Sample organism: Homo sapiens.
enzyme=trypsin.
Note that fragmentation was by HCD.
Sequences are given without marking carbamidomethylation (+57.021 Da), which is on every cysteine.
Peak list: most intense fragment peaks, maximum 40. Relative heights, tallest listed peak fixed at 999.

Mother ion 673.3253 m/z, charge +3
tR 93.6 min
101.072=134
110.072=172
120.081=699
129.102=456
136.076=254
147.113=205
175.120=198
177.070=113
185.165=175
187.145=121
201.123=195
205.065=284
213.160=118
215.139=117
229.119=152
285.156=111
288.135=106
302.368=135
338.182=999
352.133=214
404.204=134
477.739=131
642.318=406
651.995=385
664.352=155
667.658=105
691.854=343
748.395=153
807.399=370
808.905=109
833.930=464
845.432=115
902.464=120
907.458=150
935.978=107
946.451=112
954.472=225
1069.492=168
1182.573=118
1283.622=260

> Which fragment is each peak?
y1 +R (175.120); y2 +Y (338.182); y6 (807.399); y6++ (404.204); y7 +F (954.472); y7++ (477.739); y8 +D (1069.492); y9 +L (1182.573); y10 +T (1283.622); y10++ (642.318); y11++ +V (691.854); y12++ +L (748.395); y14++ +GN (833.930); y15++ +F (907.458); y16++ +G (935.978); b2 +M[Oxidation]G (205.065); b3 +F (352.133); b3-CH4SO (288.135); a2 (177.070); parent-CH4SO+++ (651.995); parent-NH3+++ (667.658); internal-LV-CO (185.165); internal-TL-CO (187.145); internal-VT (201.123); internal-LV (213.160); internal-TL (215.139); internal-LD (229.119); internal-GNL (285.156); imm F (120.081); imm Y (136.076)

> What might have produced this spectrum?
M[Oxidation]GFGNLVTLDFPKEDYR - firm

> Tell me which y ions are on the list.
y1, y2, y6, y7, y8, y9, y10, y11, y12, y14, y15 and y16.